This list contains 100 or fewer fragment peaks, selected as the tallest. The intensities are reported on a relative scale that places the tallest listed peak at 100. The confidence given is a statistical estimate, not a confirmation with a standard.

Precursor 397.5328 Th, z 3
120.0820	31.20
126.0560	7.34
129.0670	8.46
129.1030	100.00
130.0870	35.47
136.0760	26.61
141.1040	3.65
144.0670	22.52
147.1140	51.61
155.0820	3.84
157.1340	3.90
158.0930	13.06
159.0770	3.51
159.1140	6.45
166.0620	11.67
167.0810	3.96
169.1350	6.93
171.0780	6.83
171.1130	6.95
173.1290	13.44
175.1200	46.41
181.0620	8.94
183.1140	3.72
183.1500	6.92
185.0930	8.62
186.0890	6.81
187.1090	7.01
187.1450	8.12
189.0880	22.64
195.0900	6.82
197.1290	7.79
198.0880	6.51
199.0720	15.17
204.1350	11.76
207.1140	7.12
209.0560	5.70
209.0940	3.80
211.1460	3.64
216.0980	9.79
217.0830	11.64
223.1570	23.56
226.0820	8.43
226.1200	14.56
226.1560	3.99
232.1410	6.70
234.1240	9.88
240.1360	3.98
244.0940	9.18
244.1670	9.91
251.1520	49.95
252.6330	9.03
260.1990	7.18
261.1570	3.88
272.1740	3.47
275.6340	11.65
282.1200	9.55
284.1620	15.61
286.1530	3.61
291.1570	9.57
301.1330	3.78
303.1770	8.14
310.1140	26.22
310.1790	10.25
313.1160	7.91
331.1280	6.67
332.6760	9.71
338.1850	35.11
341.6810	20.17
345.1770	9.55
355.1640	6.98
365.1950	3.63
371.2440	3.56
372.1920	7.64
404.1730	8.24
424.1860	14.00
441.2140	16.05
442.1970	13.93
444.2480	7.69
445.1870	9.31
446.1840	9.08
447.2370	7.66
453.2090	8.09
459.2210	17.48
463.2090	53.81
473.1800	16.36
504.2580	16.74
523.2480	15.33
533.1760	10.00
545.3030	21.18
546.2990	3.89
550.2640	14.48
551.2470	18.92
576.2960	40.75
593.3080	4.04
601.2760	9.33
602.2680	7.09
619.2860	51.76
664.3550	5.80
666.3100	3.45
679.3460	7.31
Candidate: KNESIN[Deamidated]GHYK
Confidence: firm, 99%
Alternative assignments: n/a
Mods: deamidation on N6 | Calculated mass: 1189.5728 Da | Error: +3.2 ppm | Intensity explained: 33% | Bonds covered: 7 of 9 | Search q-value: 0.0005 | Neutral mass: 1189.577 Da
Ions assigned:
129.10	y(1)-H2O
619.29	y(5)
147.11	y(1)
130.09	y(1)-NH3
136.08	Imm-Y
310.11	int. N[Deamidated]GH
459.22	b(4)
504.26	y(4)
473.18	int. N[Deamidated]GHY
441.21	b(8)++
226.12	b(2)-NH3
442.20	b(4)-NH3
310.18	y(2)
252.63	y(4)++
313.12	int. NES-H2O
447.24	y(3)
372.19	b(3)
355.16	b(3)-NH3
331.13	int. NES

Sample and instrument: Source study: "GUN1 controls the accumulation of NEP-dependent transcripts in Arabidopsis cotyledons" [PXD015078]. Organism of origin: Arabidopsis thaliana. Sample conditions: strain: Col-0; genotype: wild type; material: seedlings (cotyledons); treatment: none (no lincomycin); time: 6 days after sowing; extract: soluble protein fraction. Protease: trypsin. Note that the instrument was Q Exactive.